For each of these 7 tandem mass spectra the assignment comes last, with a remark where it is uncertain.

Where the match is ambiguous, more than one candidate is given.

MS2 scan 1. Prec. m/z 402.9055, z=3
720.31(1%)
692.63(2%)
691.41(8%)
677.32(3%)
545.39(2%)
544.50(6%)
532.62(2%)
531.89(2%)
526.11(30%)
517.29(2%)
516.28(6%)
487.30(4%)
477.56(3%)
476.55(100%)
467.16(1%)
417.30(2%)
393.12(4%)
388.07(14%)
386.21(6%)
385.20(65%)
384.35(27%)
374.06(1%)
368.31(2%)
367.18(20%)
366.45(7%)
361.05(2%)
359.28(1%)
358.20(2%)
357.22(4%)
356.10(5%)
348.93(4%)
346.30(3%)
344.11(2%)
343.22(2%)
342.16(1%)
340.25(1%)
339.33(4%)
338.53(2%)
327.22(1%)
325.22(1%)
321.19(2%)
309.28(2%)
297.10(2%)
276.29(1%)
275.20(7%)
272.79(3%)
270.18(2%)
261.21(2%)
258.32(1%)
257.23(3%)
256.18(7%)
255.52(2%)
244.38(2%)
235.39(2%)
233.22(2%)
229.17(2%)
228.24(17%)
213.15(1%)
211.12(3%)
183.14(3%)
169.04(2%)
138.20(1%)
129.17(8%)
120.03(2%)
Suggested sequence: [Carbamidomethyl]-VVFIFGPDKK
Reliability: 70%
Assigned peaks: 275.20 is y2 +KK, 487.30 is y4 +PD, 272.79 is y5^2 +G, 691.41 is y6 +F, 346.30 is y6^2, 476.55 is y8^2 +FI, 526.11 is y9^2 +V, 256.18 is b2 +[Carbamidomethyl]-VV, 516.28 is b4 +FI, 385.20 is b3-H2O, 228.24 is a2, 386.21 is b3-H2O iso1, 517.29 is b4 iso1

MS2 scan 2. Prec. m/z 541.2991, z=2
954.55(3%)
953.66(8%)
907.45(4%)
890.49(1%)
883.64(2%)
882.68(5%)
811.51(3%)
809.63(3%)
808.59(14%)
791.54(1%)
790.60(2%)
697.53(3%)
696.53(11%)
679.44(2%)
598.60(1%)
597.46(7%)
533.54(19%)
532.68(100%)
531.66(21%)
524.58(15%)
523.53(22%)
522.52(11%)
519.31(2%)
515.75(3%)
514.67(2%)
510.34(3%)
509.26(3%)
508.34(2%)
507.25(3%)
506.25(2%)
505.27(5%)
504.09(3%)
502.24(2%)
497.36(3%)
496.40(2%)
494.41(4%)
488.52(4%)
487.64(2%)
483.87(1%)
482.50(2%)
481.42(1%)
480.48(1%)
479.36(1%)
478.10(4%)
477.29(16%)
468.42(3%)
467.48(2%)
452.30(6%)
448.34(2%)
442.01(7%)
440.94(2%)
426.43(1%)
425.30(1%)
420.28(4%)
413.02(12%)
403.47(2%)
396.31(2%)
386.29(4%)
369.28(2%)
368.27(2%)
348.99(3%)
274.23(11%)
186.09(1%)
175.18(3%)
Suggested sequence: KAADVH[Carbamidomethyl]EVR
Reliability: 75%
Assigned peaks: 175.18 is y1 +R, 274.23 is y2 +V, 597.46 is y4 +H[Carbamidomethyl]E, 696.53 is y5 +V, 348.99 is y5^2, 811.51 is y6 +D, 882.68 is y7 +A, 442.01 is y7^2, 953.66 is y8 +A, 477.29 is y8^2, 808.59 is b7, 907.45 is b8 +V, 368.27 is b4-H2O, 467.48 is b5-H2O, 532.68 is prec-H2O^2, 598.60 is y4 iso1, 697.53 is y5 iso1, 809.63 is b7 iso1, 883.64 is y7 iso1, 954.55 is y8 iso1

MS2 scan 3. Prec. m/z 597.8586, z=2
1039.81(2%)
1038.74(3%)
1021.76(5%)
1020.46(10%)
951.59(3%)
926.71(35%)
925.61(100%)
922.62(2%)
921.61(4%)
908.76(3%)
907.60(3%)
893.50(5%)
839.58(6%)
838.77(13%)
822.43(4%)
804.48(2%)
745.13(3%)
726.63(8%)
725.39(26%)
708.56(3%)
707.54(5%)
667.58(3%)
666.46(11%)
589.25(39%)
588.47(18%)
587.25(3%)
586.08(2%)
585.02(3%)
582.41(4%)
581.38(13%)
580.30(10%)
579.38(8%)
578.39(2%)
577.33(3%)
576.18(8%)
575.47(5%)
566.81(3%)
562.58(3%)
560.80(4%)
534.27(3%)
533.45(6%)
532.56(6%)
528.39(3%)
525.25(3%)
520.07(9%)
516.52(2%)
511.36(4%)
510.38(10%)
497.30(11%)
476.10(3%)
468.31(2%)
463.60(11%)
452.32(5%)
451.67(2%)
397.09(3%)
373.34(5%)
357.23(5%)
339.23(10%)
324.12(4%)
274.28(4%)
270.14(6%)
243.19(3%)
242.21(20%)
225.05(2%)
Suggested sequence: [Carbamidomethyl]-VLSIQSHVVR
Reliability: 75%
Assigned peaks: 274.28 is y2 +VR, 373.34 is y3 +V, 510.38 is y4 +H, 725.39 is y6 +QS, 838.77 is y7 +I, 925.61 is y8 +S, 463.60 is y8^2, 1038.74 is y9 +L, 520.07 is y9^2, 270.14 is b2 +[Carbamidomethyl]-VL, 357.23 is b3 +S, 822.43 is b7, 921.61 is b8 +V, 1020.46 is b9 +V, 579.38 is y5-H2O, 907.60 is y8-H2O, 339.23 is b3-H2O, 452.32 is b4-H2O, 581.38 is b5-NH3, 804.48 is b7-H2O, 242.21 is a2, 580.30 is b5-H2O or y5-NH3, 589.25 is prec-H2O^2, 511.36 is y4 iso1, 582.41 is b5-NH3 iso1, 839.58 is y7 iso1, 922.62 is b8 iso1, 926.71 is y8 iso1, 1039.81 is y9 iso1

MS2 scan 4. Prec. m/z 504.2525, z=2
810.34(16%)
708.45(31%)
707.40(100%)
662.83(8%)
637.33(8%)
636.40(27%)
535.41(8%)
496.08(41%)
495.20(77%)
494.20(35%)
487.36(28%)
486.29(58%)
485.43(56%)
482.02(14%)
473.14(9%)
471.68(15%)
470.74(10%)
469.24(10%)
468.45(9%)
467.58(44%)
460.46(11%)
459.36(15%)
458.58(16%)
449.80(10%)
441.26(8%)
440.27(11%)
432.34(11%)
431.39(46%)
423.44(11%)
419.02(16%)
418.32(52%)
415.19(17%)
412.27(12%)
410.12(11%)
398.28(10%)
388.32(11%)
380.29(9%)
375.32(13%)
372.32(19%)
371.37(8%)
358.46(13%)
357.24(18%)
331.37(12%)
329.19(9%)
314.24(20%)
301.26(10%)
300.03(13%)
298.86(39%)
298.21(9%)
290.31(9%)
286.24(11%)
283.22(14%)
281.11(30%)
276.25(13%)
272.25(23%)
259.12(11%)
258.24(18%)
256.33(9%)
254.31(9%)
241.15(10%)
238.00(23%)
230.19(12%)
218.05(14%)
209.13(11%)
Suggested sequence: [Carbamidomethyl]-DKATC[Carbamidomethyl]VEK
Reliability: 85%
Competing matches: D[Carbamidomethyl]KATC[Carbamidomethyl]VEK (confidence 5%)
Calculated mass: 1006.4753 Da
Share of listed intensity explained: 33%
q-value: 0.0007
Stretches of unproven order: none
Assigned peaks for the leading candidate: 276.25 is y2 +EK, 375.32 is y3 +V, 535.41 is y4 +C[Carbamidomethyl], 636.40 is y5 +T, 707.40 is y6 +A, 418.32 is y7^2 +K, 372.32 is b3 +[Carbamidomethyl]-DKA, 431.39 is b7^2, 258.24 is y2-H2O, 283.22 is b2-H2O, 495.20 is prec-H2O^2, 637.33 is y5 iso1, 708.45 is y6 iso1

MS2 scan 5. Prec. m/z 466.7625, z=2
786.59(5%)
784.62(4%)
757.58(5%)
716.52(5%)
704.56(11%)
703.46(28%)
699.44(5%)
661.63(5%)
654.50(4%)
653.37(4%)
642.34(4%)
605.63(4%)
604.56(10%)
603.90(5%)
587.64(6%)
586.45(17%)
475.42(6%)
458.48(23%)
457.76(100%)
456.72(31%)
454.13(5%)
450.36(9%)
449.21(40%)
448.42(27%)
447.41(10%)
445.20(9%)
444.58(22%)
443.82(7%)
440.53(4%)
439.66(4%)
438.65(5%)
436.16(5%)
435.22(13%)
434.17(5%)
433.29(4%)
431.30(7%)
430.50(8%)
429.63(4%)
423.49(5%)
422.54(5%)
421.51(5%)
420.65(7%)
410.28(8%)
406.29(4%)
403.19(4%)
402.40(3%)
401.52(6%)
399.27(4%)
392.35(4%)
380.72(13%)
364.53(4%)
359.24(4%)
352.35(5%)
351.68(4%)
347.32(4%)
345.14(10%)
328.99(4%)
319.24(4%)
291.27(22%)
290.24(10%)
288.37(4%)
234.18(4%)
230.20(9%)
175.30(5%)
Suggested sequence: [Carbamidomethyl]-GDVEKLSK
Reliability: 60%
Competing matches: GD[Carbamidomethyl]VEKLSK (confidence 10%)
Assigned peaks for the leading candidate: 234.18 is y2 +SK, 347.32 is y3 +L, 475.42 is y4 +K, 604.56 is y5 +E, 703.46 is y6 +V, 230.20 is b2 +[Carbamidomethyl]-GD, 586.45 is b5 +VEK, 699.44 is b6 +L, 786.59 is b7 +S, 457.76 is prec-H2O^2, 587.64 is b5 iso1, 605.63 is y5 iso1, 704.56 is y6 iso1

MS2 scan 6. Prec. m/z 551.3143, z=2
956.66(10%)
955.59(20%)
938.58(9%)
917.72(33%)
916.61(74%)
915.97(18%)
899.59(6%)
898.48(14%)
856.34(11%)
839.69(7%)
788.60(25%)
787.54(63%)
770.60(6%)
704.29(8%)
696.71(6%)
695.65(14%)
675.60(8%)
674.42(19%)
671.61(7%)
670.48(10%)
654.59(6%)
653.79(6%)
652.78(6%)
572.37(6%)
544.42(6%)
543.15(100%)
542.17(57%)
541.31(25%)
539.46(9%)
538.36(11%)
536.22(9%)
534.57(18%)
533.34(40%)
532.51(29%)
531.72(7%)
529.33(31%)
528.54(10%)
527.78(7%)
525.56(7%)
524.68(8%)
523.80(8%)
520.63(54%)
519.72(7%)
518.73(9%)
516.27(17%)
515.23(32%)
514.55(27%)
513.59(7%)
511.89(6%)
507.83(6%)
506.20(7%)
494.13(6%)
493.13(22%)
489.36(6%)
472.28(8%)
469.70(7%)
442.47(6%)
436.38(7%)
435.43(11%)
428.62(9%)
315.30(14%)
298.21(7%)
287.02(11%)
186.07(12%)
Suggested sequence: [Carbamidomethyl]-KEINQWVK
Reliability: 80%
Competing matches: K[Carbamidomethyl]EINQWVK (confidence 10%)
Assigned peaks for the leading candidate: 674.42 is y5, 787.54 is y6 +I, 916.61 is y7 +E, 186.07 is b1 +[Carbamidomethyl]-K, 315.30 is b2 +E, 670.48 is b5 +INQ, 955.59 is b7 +WV, 298.21 is b2-NH3, 938.58 is b7-NH3, 542.17 is prec-H2O^2, 675.60 is y5 iso1, 788.60 is y6 iso1, 917.72 is y7 iso1, 956.66 is b7 iso1

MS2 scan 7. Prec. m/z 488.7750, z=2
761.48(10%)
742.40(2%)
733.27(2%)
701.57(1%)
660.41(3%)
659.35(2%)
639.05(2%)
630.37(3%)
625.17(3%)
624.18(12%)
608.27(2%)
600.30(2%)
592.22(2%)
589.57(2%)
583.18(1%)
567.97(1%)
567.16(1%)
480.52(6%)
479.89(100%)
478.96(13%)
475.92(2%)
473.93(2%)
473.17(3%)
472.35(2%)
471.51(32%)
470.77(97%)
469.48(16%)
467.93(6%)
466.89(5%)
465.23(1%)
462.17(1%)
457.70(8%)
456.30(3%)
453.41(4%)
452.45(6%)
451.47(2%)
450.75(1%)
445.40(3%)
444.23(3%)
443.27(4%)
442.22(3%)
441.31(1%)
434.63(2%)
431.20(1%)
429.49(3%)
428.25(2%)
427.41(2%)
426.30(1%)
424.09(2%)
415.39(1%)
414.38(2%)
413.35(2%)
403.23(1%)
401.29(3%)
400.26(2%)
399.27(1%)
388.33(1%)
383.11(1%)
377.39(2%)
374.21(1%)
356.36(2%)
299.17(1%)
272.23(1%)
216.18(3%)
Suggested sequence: [Carbamidomethyl]-GTTAVLTEK
Reliability: 40%
Assigned peaks: 377.39 is y3 +TEK, 589.57 is y5 +VL, 660.41 is y6 +A, 761.48 is y7 +T, 216.18 is b2 +[Carbamidomethyl]-GT, 600.30 is b6, 469.48 is b5-H2O, 479.89 is prec-H2O^2

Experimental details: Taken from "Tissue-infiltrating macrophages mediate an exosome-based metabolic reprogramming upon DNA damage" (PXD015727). The sample is from Mus musculus. Cleavage enzyme: trypsin. Instrument for these spectra: LTQ Orbitrap. MS2 resolution: low (0.5 m/z tolerance).